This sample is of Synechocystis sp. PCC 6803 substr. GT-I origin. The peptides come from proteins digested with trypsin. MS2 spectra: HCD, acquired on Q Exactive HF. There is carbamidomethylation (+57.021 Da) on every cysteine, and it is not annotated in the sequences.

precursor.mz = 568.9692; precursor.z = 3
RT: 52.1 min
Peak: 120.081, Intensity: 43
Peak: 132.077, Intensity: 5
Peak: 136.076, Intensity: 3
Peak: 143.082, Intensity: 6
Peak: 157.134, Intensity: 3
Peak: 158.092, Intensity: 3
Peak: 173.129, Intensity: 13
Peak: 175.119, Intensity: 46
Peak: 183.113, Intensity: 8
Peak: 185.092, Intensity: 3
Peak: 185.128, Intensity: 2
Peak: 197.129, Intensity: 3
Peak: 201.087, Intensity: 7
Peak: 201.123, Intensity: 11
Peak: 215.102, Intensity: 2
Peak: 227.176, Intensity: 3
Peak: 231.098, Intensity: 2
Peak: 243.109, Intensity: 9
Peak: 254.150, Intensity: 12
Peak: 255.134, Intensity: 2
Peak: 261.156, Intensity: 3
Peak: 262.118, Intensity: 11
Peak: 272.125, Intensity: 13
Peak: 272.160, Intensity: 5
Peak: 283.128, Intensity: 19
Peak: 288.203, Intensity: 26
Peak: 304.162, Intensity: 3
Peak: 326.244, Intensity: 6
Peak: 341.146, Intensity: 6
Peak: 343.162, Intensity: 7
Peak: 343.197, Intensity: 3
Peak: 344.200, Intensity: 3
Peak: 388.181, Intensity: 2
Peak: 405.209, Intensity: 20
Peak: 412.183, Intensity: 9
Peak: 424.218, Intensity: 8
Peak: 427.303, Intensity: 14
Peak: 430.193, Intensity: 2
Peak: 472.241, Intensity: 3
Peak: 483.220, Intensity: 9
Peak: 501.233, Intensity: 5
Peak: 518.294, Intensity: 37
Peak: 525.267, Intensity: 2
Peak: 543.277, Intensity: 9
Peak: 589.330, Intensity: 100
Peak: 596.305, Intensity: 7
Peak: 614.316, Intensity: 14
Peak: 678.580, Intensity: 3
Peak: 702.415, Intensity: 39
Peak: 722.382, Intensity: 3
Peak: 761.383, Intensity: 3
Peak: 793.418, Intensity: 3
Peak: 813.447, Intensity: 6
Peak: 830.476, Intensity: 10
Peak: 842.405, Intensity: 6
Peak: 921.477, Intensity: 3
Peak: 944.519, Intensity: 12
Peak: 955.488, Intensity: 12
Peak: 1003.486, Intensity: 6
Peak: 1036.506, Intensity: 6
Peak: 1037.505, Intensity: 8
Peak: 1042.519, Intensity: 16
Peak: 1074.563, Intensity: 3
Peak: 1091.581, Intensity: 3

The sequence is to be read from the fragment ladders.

In neutral form, the 3+ precursor at m/z 568.9692 has a mass of 1703.886 Da.

y-ion series, C-terminus onward, starting at 19.018 (water plus a proton):
y1 175.119: +156.101 = R
y2 304.162: +129.043 = E
y3 405.209: +101.047 = T
y4 518.294: +113.085 = L/I
y5 589.330: +71.036 = A
y6 702.415: +113.085 = L/I
y7 830.476: +128.061 = Q
y8 944.519: +114.043 = N
y9 1091.581: +147.062 = F
Spacing between the final y ion and MH+: 613.31 = residues left unassigned

Stepping through the b ions from the N-terminus, beginning from a proton (1.007):
b2 201.123: +200.116 = possibly L/I + S, or T + V (order not shown)
b3 272.160: +71.037 = A
b4 343.197: +71.037 = A
b5 472.241: +129.044 = E
b6 543.277: +71.036 = A
b7 614.316: +71.039 = A
b8 761.383: +147.067 = F
b10 1003.486: +242.103 = possibly N + Q (order not shown)

What the steps support is [200.116]AAEAAFNQLALTER; they leave the rest open. Mass does not tell L from I, so L stands for either.

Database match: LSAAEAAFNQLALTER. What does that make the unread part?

The gap of 200.116 is LS, calculated 200.116.
The peptide's calculated mass is 1703.884 Da.

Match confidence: firm, 99%
Marked peaks: 175.119 (y1), 304.162 (y2), 405.209 (y3), 518.294 (y4), 589.330 (y5), 702.415 (y6), 830.476 (y7), 944.519 (y8), 1091.581 (y9), 201.123 (b2), 272.160 (b3), 343.197 (b4), 472.241 (b5), 543.277 (b6), 614.316 (b7), 761.383 (b8), 1003.486 (b10), 158.092 (y1-NH3), 388.181 (y3-NH3), 813.447 (y7-NH3), 1074.563 (y9-NH3), 183.113 (b2-H2O), 254.150 (b3-H2O), 525.267 (b6-H2O), 596.305 (b7-H2O), 173.129 (a2), 143.082 (int. AA), 157.134 (int. LA-CO), 185.128 (int. LA), 201.087 (int. AE), 231.098 (int. TE), 243.109 (int. NQ), 262.118 (int. FN), 272.125 (int. AAE), 343.162 (int. AAEA), 120.081 (immonium F)